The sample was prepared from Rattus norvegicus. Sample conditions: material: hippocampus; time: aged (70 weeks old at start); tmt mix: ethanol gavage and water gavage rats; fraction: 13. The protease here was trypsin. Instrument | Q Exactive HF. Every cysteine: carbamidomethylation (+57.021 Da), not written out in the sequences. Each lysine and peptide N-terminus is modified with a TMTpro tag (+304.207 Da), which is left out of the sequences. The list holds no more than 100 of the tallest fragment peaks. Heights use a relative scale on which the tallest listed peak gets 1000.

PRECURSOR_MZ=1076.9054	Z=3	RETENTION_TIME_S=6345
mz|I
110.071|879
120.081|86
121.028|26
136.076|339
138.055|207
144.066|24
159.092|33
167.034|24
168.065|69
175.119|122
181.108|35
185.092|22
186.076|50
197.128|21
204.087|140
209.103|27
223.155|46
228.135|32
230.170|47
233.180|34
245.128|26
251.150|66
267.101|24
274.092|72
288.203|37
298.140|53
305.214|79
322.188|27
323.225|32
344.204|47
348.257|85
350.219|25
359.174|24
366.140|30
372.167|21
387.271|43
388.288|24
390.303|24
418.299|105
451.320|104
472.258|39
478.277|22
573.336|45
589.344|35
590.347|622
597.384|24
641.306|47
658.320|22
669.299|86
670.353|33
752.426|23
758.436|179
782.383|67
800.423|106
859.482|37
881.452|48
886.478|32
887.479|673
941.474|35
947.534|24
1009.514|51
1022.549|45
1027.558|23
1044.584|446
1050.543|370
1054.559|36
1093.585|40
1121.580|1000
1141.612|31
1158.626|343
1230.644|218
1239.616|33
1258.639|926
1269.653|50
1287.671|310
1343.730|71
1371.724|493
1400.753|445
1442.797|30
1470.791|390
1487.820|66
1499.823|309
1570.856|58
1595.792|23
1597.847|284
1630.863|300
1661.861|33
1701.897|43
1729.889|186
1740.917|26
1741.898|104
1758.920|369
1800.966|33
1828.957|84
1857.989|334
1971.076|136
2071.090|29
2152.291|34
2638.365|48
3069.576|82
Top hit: LGDPAEYAHLVQMVIENPFLNGEVIR (0.99)
Molecular formula: C140[13C]7H231N35[15N]2O42S; Precursor error: -0.9 ppm; Bonds covered: 20 of 25; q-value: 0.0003; Protein's organism: Rattus norvegicus
Peaks accounted for: {"y1 +R": 175.119, "y2 +I": 288.203, "y3 +V": 387.271, "y5 +GE": 573.336, "y8 +FLN": 947.534, "y9 +P": 1044.584, "y10 +N": 1158.626, "y11 +E": 1287.671, "y12 +I": 1400.753, "y13 +V": 1499.823, "y14 +M": 1630.863, "y15 +Q": 1758.920, "y16 +V": 1857.989, "y17 +L": 1971.076, "b1 +L": 418.299, "b3 +GD": 590.347, "b5 +PA": 758.436, "b6 +E": 887.479, "b7 +Y": 1050.543, "b8 +A": 1121.580, "b9 +H": 1258.639, "b10 +L": 1371.724, "b11 +V": 1470.791, "b13 +QM": 1729.889, "b14 +V": 1828.957, "b16 +IE": 2071.090, "y6-NH3": 670.353, "y9-NH3": 1027.558, "y11-H2O": 1269.653, "y15-H2O": 1740.917, "y15-NH3": 1741.898, "b21-H2O": 2638.365, "a1": 390.303, "a6": 859.482, "a7": 1022.549, "a8": 1093.585, "a9": 1230.644, "a10": 1343.730, "a11": 1442.797, "a13": 1701.897, "a14": 1800.966, "internal AH-CO": 181.108, "internal AH": 209.103, "internal HL-CO": 223.155, "internal VQ": 228.135, "internal PF": 245.128, "internal HL": 251.150, "internal PAE": 298.140, "internal AHL": 322.188, "internal HLV": 350.219, "internal VQM": 359.174, "internal YAH": 372.167, "internal LVQM": 472.258, "internal HLVQ": 478.277, "internal PFLNGE": 658.320, "internal PAEYAH": 669.299, "imm(H)": 110.071, "imm(F)": 120.081, "imm(Y)": 136.076, "whole tag": 305.214}